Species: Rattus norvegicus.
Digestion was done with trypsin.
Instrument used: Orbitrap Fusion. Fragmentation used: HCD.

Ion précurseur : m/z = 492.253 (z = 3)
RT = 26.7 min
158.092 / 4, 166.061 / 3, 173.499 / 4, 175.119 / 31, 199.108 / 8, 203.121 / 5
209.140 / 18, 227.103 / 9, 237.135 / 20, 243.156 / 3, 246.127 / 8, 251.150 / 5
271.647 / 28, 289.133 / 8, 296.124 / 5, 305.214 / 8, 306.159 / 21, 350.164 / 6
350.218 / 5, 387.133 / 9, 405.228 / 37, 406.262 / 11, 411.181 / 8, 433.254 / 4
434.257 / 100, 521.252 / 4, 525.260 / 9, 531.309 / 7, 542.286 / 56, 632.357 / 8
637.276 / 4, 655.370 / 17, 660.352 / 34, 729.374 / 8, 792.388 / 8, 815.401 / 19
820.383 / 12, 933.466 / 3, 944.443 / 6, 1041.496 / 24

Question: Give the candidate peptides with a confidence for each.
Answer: {"(tmtpro)-EPEC(cam)IHVMR": "99%"}

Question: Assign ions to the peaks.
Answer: 175.119 = y1, 306.159 = y2, 405.228 = y3, 542.286 = y4, 271.647 = y4++, 655.370 = y5, 815.401 = y6, 944.443 = y7, 1041.496 = y8, 521.252 = y8++, 434.257 = b1, 531.309 = b2, 660.352 = b3, 820.383 = b4, 933.466 = b5, 158.092 = y1-NH3, 289.133 = y2-NH3, 525.260 = y4-NH3, 406.262 = a1, 632.357 = a3, 792.388 = a4, 199.108 = PE-CO internal, 209.140 = HV-CO internal, 227.103 = PE internal, 237.135 = HV internal, 251.150 = IH internal, 350.218 = IHV internal, 387.133 = PEC(cam) internal, 411.181 = C(cam)IH internal, 637.276 = PEC(cam)IH internal, 305.214 = intact tag

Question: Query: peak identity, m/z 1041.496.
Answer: mz=1041.496; ion=y8; description=the last 8 residues (PECIHVMR), charge 1+

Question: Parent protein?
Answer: Heat shock 70 kDa protein 12A (Hspa12a, A0A8I6A691), residues 93 to 101 (not unique: other genes encoding it, 1).